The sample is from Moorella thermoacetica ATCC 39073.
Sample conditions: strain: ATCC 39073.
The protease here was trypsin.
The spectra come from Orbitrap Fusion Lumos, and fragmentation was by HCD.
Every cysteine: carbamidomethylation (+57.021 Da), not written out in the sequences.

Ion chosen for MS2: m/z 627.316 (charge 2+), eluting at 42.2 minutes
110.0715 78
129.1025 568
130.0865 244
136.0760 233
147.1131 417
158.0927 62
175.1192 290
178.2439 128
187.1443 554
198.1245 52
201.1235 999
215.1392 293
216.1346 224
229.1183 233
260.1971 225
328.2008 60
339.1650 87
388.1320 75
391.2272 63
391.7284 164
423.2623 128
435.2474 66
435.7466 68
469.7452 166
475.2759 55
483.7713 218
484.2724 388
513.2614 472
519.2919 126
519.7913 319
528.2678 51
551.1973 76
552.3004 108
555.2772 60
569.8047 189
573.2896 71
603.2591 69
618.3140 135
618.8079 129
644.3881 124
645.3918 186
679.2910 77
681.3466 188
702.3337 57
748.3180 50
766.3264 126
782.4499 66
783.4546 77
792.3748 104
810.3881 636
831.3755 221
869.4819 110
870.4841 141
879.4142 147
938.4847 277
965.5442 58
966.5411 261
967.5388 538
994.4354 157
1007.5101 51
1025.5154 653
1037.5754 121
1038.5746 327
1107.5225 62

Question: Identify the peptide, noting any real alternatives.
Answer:
1. DLSKEEEYLK: high, 99%

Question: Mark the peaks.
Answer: 129.10 = y1-H2O+, 130.09 = y1-NH3+, 136.08 = immonium Y, 147.11 = y1+, 198.12 = int SK-H2O, 201.12 = a2+, 216.13 = int SK, 229.12 = b2+, 260.20 = y2+, 423.26 = y3+, 469.75 = y7++, 513.26 = y8++, 551.20 = int EEEY, 552.30 = y4+, 555.28 = b5-H2O+, 569.80 = y9++, 573.29 = b5+, 618.31 = precursor-H2O++, 618.81 = precursor-NH3++, 681.35 = y5+, 702.33 = b6+, 792.37 = y6-H2O+, 810.39 = y6+, 831.38 = b7+, 938.48 = y7+, 994.44 = b8+, 1007.51 = y8-H2O+, 1025.52 = y8+, 1107.52 = b9+